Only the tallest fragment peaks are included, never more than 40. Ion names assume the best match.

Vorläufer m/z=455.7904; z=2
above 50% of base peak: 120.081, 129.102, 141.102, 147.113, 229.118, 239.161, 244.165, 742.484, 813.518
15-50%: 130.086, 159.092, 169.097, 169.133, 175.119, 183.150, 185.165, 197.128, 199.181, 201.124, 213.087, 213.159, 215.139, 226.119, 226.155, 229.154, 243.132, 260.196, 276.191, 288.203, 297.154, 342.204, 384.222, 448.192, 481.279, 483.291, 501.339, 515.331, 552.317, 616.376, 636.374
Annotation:
  147.113 y_1 +K
  260.196 y_2 +L
  501.339 y_5 +AAV
  742.484 y_8 +GAL
  813.518 y_9 +A
  169.097 b_2 +PA
  226.119 b_3 +G
  297.154 b_4 +A
  481.279 b_6 +LA
  552.317 b_7 +A
  129.102 y_1-H2O
  130.086 y_1-NH3
  141.102 a_2
Proposed peptide: PAGALAAVLK, probability 0.99
Formula: C42H75N11O11 | Error: +1.6 ppm | Matched intensity: 38% | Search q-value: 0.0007

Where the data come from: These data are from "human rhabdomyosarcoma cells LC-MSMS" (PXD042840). The analysed material came from Homo sapiens. The proteins were cleaved with trypsin. The instrument in this experiment was Q Exactive HF; ions were fragmented by HCD.